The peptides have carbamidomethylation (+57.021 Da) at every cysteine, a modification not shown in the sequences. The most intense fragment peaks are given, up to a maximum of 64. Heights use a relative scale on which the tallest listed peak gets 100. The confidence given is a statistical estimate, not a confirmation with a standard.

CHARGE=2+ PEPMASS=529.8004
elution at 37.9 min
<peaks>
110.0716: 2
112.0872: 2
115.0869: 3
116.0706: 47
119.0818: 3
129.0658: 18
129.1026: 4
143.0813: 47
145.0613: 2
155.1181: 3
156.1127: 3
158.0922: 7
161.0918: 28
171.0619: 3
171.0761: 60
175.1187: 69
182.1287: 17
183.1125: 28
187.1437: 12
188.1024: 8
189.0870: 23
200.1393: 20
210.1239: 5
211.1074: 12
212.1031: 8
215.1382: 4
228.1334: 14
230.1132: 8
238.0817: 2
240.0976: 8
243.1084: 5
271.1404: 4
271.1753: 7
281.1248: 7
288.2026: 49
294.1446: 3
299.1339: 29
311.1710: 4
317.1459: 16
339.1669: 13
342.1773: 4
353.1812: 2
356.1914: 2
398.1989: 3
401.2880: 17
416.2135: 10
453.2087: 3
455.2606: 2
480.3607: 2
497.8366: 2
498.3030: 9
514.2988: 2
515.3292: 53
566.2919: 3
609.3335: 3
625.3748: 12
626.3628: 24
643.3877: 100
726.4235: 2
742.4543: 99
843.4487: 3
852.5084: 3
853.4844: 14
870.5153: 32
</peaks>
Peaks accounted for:
112.0872	immonium R-NH3
158.0922	y1-NH3
161.0918	a2
171.0761	b2-H2O
175.1187	y1
189.0870	b2
200.1393	int. QV-CO
212.1031	int. TQ-H2O
228.1334	int. QV
230.1132	int. TQ
243.1084	int. QN
271.1753	y2-NH3
288.2026	y2
299.1339	b3-H2O
317.1459	b3
342.1773	int. VQN
356.1914	int. QVQ
398.1989	b4-H2O
401.2880	y3
416.2135	b4
455.2606	int. VQNI
498.3030	y4-NH3
515.3292	y4
626.3628	y5-NH3
643.3877	y5
742.4543	y6
853.4844	y7-NH3
870.5153	y7
Candidate: STQVQNILR [99%]
Modified residues: none
Precursor error: -1.7 ppm
Intensity explained: 71%
Organism: Homo sapiens

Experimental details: Sample organism: Homo sapiens. Fragmentation technique: HCD.